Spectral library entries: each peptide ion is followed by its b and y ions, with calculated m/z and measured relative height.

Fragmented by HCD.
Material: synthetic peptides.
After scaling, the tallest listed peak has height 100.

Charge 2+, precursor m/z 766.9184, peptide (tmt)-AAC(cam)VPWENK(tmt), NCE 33
BEGIN PEAKS
peak 1232.630 10 = y8
peak 1161.592 10 = y7
peak 1043.518 10 = b7
peak 1001.562 10 = y6
peak 914.476 3 = b6
peak 902.493 100 = y5
peak 805.441 6 = y4
peak 631.344 61 = b4
peak 619.361 13 = y3
peak 532.275 55 = b3
peak 490.319 19 = y2
peak 451.750 3 = y5 2+
peak 376.276 13 = y1
peak 372.244 16 = b2
peak 301.207 19 = b1
END PEAKS

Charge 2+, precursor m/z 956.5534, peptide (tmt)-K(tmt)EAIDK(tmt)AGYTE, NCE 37
BEGIN PEAKS
peak 1325.679 10 = y10
peak 1196.636 10 = y9
peak 1125.599 6 = y8
peak 1015.619 100 = b5
peak 1012.515 17 = y7
peak 900.592 24 = b4
peak 897.488 65 = y6
peak 883.027 11 = b10 2+
peak 832.503 28 = b9 2+
peak 787.508 34 = b3
peak 750.971 41 = b8 2+
peak 722.461 26 = b7 2+
peak 716.471 37 = b2
peak 686.942 33 = b6 2+
peak 587.428 44 = b1
peak 508.313 12 = b5 2+
END PEAKS

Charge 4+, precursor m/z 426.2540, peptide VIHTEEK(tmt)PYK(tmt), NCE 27
BEGIN PEAKS
peak 709.352 5 = b6
peak 676.895 4 = y7 2+
peak 636.392 56 = y3
peak 582.335 2 = b8 2+
peak 580.309 11 = b5
peak 561.850 3 = y5 2+
peak 539.339 64 = y2
peak 534.980 5 = y9 3+
peak 533.808 99 = b7 2+
peak 497.328 8 = y4 2+
peak 451.266 5 = b4
peak 388.559 10 = b8 3+
peak 376.276 76 = y1
peak 356.208 12 = b7 3+
peak 355.179 15 = b6 2+
peak 350.219 15 = b3
peak 318.700 100 = y3 2+
peak 290.658 4 = b5 2+
END PEAKS

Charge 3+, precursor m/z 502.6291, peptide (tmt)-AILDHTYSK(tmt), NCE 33
BEGIN PEAKS
peak 864.478 1 = y5
peak 779.461 6 = b5
peak 727.419 40 = y4
peak 642.402 100 = b4
peak 626.371 79 = y3
peak 565.806 3 = b8 2+
peak 546.798 1 = y7 2+
peak 527.375 9 = b3
peak 522.290 1 = b7 2+
peak 463.308 67 = y2
peak 440.758 35 = b6 2+
peak 432.742 10 = y5 2+
peak 414.291 10 = b2
peak 390.234 53 = b5 2+
peak 376.276 15 = y1
peak 364.213 1 = y4 2+
peak 313.689 1 = y3 2+
peak 301.207 4 = b1
END PEAKS

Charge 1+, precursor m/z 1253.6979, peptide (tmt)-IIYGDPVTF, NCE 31
BEGIN PEAKS
peak 1088.619 5 = b8
peak 987.571 10 = b7
peak 911.451 1 = y8
peak 888.503 4 = b6
peak 791.450 100 = b5
peak 676.423 9 = b4
peak 619.402 15 = b3
peak 463.255 4 = y4
peak 456.338 25 = b2
peak 343.254 26 = b1
peak 267.134 2 = y2
END PEAKS

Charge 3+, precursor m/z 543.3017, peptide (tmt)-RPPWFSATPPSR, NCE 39
BEGIN PEAKS
peak 1242.627 8 = y11
peak 1172.641 4 = b8
peak 1071.594 3 = b7
peak 1048.521 4 = y9
peak 1000.557 1 = b6
peak 913.525 2 = b5
peak 862.442 23 = y8
peak 766.456 4 = b4
peak 727.393 9 = b11 2+
peak 715.373 49 = y7
peak 683.877 1 = b10 2+
peak 635.351 4 = b9 2+
peak 628.341 23 = y6
peak 621.817 12 = y11 2+
peak 586.824 100 = b8 2+
peak 580.377 2 = b3
peak 557.304 25 = y5
peak 536.300 58 = b7 2+
peak 500.782 33 = b6 2+
peak 457.266 30 = b5 2+
peak 456.257 84 = y4
peak 386.271 15 = b1
peak 383.732 13 = b4 2+
peak 359.204 22 = y3
peak 290.692 6 = b3 2+
peak 279.156 3 = y5 2+
peak 262.151 2 = y2
peak 242.166 2 = b2 2+
peak 228.632 22 = y4 2+
peak 193.639 3 = b1 2+
peak 175.119 61 = y1
END PEAKS

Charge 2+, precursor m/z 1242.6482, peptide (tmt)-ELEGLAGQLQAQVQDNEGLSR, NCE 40
BEGIN PEAKS
peak 1883.957 9 = y18
peak 1826.936 3 = y17
peak 1809.954 2 = b15
peak 1713.851 13 = y16
peak 1642.814 15 = y15
peak 1585.793 3 = y14
peak 1566.869 1 = b13
peak 1467.800 5 = b12
peak 1457.734 11 = y13
peak 1344.650 11 = y12
peak 1339.742 5 = b11
peak 1268.705 11 = b10
peak 1216.592 18 = y11
peak 1145.555 8 = y10
peak 1140.646 14 = b9
peak 1027.562 37 = b8
peak 1017.496 13 = y9
peak 918.428 12 = y8
peak 899.504 21 = b7
peak 842.482 37 = b6
peak 790.369 11 = y7
peak 771.445 55 = b5
peak 675.342 100 = y6
peak 658.361 75 = b4
peak 601.339 57 = b3
peak 561.299 9 = y5
peak 472.297 39 = b2
peak 432.257 44 = y4
peak 375.235 3 = y3
peak 359.213 88 = b1
peak 262.151 7 = y2
peak 175.119 21 = y1
END PEAKS

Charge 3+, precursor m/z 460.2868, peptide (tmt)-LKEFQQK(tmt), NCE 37
BEGIN PEAKS
peak 779.461 8 = y4
peak 747.460 13 = b4
peak 632.393 45 = y3
peak 600.392 100 = b3
peak 504.334 100 = y2
peak 471.349 75 = b2
peak 376.276 92 = y1
END PEAKS

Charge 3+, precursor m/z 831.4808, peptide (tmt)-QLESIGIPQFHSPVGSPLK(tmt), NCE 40
BEGIN PEAKS
peak 1342.757 3 = b10
peak 1195.688 6 = b9
peak 1013.619 10 = y8
peak 970.577 53 = b7
peak 926.587 35 = y7
peak 857.493 100 = b6
peak 832.454 2 = b13 2+
peak 829.534 7 = y6
peak 800.472 19 = b5
peak 730.466 26 = y5
peak 687.387 38 = b4
peak 673.445 12 = y4
peak 600.355 26 = b3
peak 586.413 54 = y3
peak 489.360 7 = y2
peak 471.313 19 = b2
peak 376.276 62 = y1
peak 358.229 28 = b1
peak 293.710 1 = y3 2+
peak 120.081 15 = F immonium
END PEAKS

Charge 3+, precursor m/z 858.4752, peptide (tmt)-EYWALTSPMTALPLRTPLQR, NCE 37
BEGIN PEAKS
peak 1200.153 9 = b19 2+
peak 1108.106 6 = y19 2+
peak 1080.556 22 = b7
peak 1026.575 9 = y18 2+
peak 993.524 25 = b6
peak 980.600 9 = y8
peak 933.535 22 = y17 2+
peak 898.017 16 = y16 2+
peak 892.477 47 = b5
peak 841.475 16 = y15 2+
peak 790.951 12 = y14 2+
peak 779.393 84 = b4
peak 747.435 16 = y13 2+
peak 708.355 50 = b3
peak 633.388 6 = y11 2+
peak 614.362 19 = y5
peak 582.864 6 = y10 2+
peak 547.346 6 = y9 2+
peak 522.276 66 = b2
peak 513.314 25 = y4
peak 490.804 12 = y8 2+
peak 385.735 3 = y6 2+
peak 359.213 97 = b1
peak 303.178 6 = y2
peak 175.119 100 = y1
END PEAKS

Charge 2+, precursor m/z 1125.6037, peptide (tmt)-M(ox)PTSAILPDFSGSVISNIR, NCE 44
BEGIN PEAKS
peak 1874.002 8 = y18
peak 1675.901 6 = y16
peak 1588.869 5 = y15
peak 1517.832 6 = y14
peak 1404.748 13 = y13
peak 1291.664 43 = y12
peak 1194.611 8 = y11
peak 1079.584 100 = y10
peak 959.543 6 = b7
peak 932.516 12 = y9
peak 846.459 16 = b6
peak 845.484 15 = y8
peak 788.462 10 = y7
peak 733.375 13 = b5
peak 701.430 9 = y6
peak 602.362 11 = y5
peak 489.278 16 = y4
peak 402.246 13 = y3
peak 288.203 13 = y2
peak 175.119 68 = y1
END PEAKS

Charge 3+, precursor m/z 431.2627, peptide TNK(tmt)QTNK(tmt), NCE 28
BEGIN PEAKS
peak 719.425 14 = y4
peak 701.414 13 = b4
peak 591.366 69 = y3
peak 573.356 35 = b3
peak 538.845 67 = y5 2+
peak 490.319 100 = y2
peak 401.735 17 = b5 2+
peak 376.276 36 = y1
peak 360.216 4 = y4 2+
peak 351.211 37 = b4 2+
peak 296.187 5 = y3 2+
peak 287.182 44 = b3 2+
peak 245.663 4 = y2 2+
peak 216.098 36 = b2
END PEAKS